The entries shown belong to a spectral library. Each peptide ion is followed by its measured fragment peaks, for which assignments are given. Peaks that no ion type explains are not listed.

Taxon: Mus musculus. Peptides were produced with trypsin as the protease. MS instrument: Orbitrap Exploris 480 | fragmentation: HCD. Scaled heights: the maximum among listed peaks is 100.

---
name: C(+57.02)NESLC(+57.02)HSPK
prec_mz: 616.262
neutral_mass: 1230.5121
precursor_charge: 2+
mz_array: [110.07, 129.10, 130.09, 133.04, 147.11, 244.17, 258.05, 275.08, 331.20, 404.13, 468.25, 498.22, 607.75, 628.29, 741.37, 828.41, 939.44, 957.44]
intensity_array: [32, 100, 31, 60, 83, 38, 23, 32, 26, 13, 19, 11, 19, 25, 18, 32, 14, 16]
annotation: ["immonium H", "y1-H2O", "y1-NH3", "a1", "y1", "y2", "b2-NH3", "b2", "y3", "b3", "y4", "internal SLC(+57.02)H", "p-NH3 2+", "y5", "y6", "y7", "y8-H2O", "y8"]
P(correct): 99%